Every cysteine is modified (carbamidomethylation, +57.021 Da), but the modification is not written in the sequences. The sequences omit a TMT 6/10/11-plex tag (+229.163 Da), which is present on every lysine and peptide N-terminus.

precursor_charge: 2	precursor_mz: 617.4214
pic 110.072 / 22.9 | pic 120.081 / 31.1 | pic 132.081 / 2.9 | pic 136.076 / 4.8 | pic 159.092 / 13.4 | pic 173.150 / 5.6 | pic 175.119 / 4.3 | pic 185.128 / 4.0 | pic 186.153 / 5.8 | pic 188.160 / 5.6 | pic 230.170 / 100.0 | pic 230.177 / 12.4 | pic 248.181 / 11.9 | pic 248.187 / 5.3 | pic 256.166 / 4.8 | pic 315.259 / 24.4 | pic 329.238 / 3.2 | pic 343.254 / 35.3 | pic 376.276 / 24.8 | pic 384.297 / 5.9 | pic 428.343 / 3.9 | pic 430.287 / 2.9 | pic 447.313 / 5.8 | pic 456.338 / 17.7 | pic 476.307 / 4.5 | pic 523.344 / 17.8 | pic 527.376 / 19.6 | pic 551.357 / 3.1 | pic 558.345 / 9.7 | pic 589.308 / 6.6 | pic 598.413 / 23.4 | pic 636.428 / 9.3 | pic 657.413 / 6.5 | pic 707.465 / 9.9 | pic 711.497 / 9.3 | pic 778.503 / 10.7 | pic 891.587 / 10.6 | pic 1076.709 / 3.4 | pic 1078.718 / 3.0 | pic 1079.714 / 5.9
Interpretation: IIAALFK - 99%
PTMs: only the fixed ones
Calculated mass: 1232.8262 Da
Precursor mass error: +1.6 ppm
Bond coverage: 6 of 6
Protein's organism: Homo sapiens
Residues whose order the peaks leave open: none
Assigned peaks:
pic 110.072 / 22.9 = none | pic 120.081 / 31.1 = immonium F | pic 132.081 / 2.9 = none | pic 136.076 / 4.8 = none | pic 159.092 / 13.4 = none | pic 173.150 / 5.6 = none | pic 175.119 / 4.3 = none | pic 185.128 / 4.0 = IA internal | pic 186.153 / 5.8 = none | pic 188.160 / 5.6 = none | pic 230.170 / 100.0 = cleaved tag | pic 230.177 / 12.4 = none | pic 248.181 / 11.9 = none | pic 248.187 / 5.3 = none | pic 256.166 / 4.8 = IAA internal | pic 315.259 / 24.4 = a1+ | pic 329.238 / 3.2 = none | pic 343.254 / 35.3 = b1+ | pic 376.276 / 24.8 = y1+ | pic 384.297 / 5.9 = none | pic 428.343 / 3.9 = a2+ | pic 430.287 / 2.9 = none | pic 447.313 / 5.8 = none | pic 456.338 / 17.7 = b2+ | pic 476.307 / 4.5 = none | pic 523.344 / 17.8 = y2+ | pic 527.376 / 19.6 = b3+ | pic 551.357 / 3.1 = none | pic 558.345 / 9.7 = none | pic 589.308 / 6.6 = none | pic 598.413 / 23.4 = b4+ | pic 636.428 / 9.3 = y3+ | pic 657.413 / 6.5 = none | pic 707.465 / 9.9 = y4+ | pic 711.497 / 9.3 = b5+ | pic 778.503 / 10.7 = y5+ | pic 891.587 / 10.6 = y6+ | pic 1076.709 / 3.4 = none | pic 1078.718 / 3.0 = none | pic 1079.714 / 5.9 = none

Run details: Organism: Homo sapiens. Conditions of this sample: run type: fraction series; material: cells; fraction: 8. Cleaved with trypsin. MS2 spectra: HCD, acquired on Q Exactive HF.